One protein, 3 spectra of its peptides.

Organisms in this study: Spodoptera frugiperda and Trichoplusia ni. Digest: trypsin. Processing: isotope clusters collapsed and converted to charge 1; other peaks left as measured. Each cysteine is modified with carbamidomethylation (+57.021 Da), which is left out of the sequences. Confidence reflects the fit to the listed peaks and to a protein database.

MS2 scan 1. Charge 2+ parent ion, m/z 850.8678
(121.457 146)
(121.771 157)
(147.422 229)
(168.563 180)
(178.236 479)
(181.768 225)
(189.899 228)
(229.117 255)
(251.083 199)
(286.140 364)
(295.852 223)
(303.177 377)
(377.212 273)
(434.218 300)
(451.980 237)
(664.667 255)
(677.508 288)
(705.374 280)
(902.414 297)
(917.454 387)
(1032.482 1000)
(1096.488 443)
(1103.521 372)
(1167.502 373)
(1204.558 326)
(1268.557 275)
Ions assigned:
303.177  y2+ +QR
434.218  y3+ +M
705.374  y6+ +SAL
1096.488  y9+ +DEM[Oxidation]
1167.502  y10+ +A
1268.557  y11+ +T
229.117  b2+ +LD
286.140  b3+ +G
917.454  y8-CH4SO+
1032.482  y9-CH4SO+
1103.521  y10-CH4SO+
1204.558  y11-CH4SO+
Best hit: LDGM[Oxidation]TADEM[Oxidation]SALMQR
Estimated confidence: confident
Competing matches: none close

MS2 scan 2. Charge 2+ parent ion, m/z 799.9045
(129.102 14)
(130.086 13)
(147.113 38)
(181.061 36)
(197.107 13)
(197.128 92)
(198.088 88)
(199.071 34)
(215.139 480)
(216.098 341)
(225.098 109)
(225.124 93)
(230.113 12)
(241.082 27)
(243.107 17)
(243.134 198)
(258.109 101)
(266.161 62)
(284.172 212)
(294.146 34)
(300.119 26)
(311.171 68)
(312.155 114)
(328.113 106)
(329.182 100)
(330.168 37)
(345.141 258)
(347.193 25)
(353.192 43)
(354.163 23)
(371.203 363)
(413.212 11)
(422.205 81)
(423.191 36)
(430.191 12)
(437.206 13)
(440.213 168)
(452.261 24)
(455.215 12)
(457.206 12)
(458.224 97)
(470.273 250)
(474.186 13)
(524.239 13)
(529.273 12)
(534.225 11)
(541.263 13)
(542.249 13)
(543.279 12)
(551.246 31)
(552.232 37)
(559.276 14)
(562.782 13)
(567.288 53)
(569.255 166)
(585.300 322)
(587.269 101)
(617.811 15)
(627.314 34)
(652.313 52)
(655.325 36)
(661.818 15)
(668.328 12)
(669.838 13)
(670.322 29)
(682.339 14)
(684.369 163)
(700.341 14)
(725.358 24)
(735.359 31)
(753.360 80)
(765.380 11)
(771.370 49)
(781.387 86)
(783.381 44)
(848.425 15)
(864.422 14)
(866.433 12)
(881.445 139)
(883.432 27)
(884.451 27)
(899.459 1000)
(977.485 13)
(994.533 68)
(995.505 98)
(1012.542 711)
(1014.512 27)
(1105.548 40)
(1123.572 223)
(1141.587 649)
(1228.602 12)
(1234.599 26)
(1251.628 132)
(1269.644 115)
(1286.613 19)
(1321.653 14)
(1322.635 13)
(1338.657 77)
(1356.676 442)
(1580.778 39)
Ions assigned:
147.113  y1+ +K
284.172  y2+ +H
371.203  y3+ +S
470.273  y4+ +V
585.300  y5+ +D
684.369  y6+ +V
899.459  y8+ +TN
1012.542  y9+ +L
1141.587  y10+ +E
1269.644  y11+ +Q
1356.676  y12+ +S
243.134  b2+ +EL
330.168  b3+ +S
458.224  b4+ +Q
587.269  b5+ +E
1014.512  b9+
1228.602  b11+ +DV
129.102  y1-H2O+
130.086  y1-NH3+
266.161  y2-H2O+
353.192  y3-H2O+
452.261  y4-H2O+
567.288  y5-H2O+
781.387  y7-NH3+
881.445  y8-H2O+
994.533  y9-H2O+
1123.572  y10-H2O+
562.782  y10-NH3++
1251.628  y11-H2O+
1338.657  y12-H2O+
669.838  y12-H2O++
225.124  b2-H2O+
312.155  b3-H2O+
440.213  b4-H2O+
569.255  b5-H2O+
682.339  b6-H2O+
215.139  a2+
559.276  a5+
198.088  internal-SQ-H2O
216.098  internal-SQ
225.098  internal-SH
230.113  internal-QE-CO
258.109  internal-QE
311.171  internal-LSQ-H2O
329.182  internal-LSQ
345.141  internal-SQE
430.191  internal-TNVD
Best hit: ELSQELTNVDVSHK
Estimated confidence: confident
Competing matches: none close

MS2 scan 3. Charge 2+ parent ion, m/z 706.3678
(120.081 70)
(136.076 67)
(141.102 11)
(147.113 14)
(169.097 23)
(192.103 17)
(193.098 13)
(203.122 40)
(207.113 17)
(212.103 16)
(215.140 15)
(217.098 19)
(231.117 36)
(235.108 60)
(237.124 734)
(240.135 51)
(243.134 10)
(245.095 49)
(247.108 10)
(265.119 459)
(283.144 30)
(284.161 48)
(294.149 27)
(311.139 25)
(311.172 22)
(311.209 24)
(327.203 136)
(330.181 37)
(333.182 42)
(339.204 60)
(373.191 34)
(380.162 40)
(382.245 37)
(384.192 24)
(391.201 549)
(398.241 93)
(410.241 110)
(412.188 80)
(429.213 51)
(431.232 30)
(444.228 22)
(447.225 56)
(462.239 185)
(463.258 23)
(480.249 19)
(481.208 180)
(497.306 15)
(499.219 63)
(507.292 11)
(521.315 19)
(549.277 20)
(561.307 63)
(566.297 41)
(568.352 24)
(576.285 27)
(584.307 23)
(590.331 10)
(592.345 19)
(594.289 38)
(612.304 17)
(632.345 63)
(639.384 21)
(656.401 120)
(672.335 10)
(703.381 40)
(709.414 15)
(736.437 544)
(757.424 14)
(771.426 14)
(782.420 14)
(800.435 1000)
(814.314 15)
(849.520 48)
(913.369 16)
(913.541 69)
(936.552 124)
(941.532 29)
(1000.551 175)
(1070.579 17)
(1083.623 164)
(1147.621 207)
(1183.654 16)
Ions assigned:
147.113  y1+ +K
294.149  y2+ +M[Oxidation]
391.201  y3+ +P
462.239  y4+ +A
561.307  y5+ +V
632.345  y6+ +A
703.381  y7+ +A
800.435  y8+ +P
1000.551  y10+ +SL
1147.621  y11+ +F
265.119  b2+ +TY
412.188  b3+ +F
499.219  b4+ +S
612.304  b5+ +L
327.203  y3-CH4SO+
373.191  y3-H2O+
398.241  y4-CH4SO+
444.228  y4-H2O+
497.306  y5-CH4SO+
639.384  y7-CH4SO+
736.437  y8-CH4SO+
849.520  y9-CH4SO+
936.552  y10-CH4SO+
1083.623  y11-CH4SO+
247.108  b2-H2O+
481.208  b4-H2O+
594.289  b5-H2O+
237.124  a2+
384.192  a3+
584.307  a5+
141.102  internal-PA-CO
169.097  internal-PA
207.113  internal-FS-CO
217.098  internal-FS-H2O
235.108  internal-FS
240.135  internal-PAA
245.095  internal-PM[Oxidation]
283.144  internal-YF-CO
311.139  internal-YF
339.204  internal-PAAV
410.241  internal-PAAVA
507.292  internal-PAAVAP
120.081  immonium F
136.076  immonium Y
Best hit: TYFSLPAAVAPM[Oxidation]K
Estimated confidence: confident
Competing matches: none close

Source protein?
Glycine--tRNA ligase (LOC113494610, A0A7E5VKI3, Trichoplusia ni).

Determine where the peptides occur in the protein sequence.
LDGMTADEMSALMQR (244-258), TYFSLPAAVAPMK (599-611), ELSQELTNVDVSHK (629-642).

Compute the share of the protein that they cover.
They cover 42 of 732 residues (6%).